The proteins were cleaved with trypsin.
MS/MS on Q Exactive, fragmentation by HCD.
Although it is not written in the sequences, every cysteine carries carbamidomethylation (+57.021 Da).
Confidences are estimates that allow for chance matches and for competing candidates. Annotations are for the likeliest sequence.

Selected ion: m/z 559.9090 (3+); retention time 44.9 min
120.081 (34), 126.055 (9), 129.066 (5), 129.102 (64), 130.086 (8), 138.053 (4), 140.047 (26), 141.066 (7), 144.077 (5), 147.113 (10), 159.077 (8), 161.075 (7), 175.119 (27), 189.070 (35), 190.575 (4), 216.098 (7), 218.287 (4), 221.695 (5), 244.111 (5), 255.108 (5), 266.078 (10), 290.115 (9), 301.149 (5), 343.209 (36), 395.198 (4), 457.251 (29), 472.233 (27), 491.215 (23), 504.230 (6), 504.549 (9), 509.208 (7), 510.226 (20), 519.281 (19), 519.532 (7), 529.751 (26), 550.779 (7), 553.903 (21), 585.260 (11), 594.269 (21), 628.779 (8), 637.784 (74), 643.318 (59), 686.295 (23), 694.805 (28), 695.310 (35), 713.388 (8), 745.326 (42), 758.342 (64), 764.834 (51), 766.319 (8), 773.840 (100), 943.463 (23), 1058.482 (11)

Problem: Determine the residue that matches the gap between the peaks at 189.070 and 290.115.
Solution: The gap comes to 101.045. The residue that fits is threonine (T), residue mass 101.048.

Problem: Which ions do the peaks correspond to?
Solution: y1 +R at 175.119 | y3 +PA at 343.209 | y4 +N at 457.251 | y6 +GE at 643.318 | y7 +D at 758.342 | y9 +GK at 943.463 | y9 2+ at 472.233 | y10 +D at 1058.482 | y10 2+ at 529.751 | y11 2+ +E at 594.269 | y12 2+ +S at 637.784 | y13 2+ +N at 694.805 | y14 2+ +T at 745.326 | y15 2+ +G at 773.840 | b2 +MG at 189.070 | b3 +T at 290.115 | y11-H2O 2+ at 585.260 | y12-H2O 2+ at 628.779 | y13-NH3 2+ at 686.295 | y15-H2O 2+ at 764.834 | a2 at 161.075 | precursor-H2O 3+ at 553.903 | GT-H2O internal at 141.066 | GT internal at 159.077 | TN internal at 216.098 | DGK internal at 301.149 | y13 2+ isotope at 695.310

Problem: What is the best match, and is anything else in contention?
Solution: {"MGTNSEDGKDGENPAR": "99%"}

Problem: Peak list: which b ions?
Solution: b2 and b3.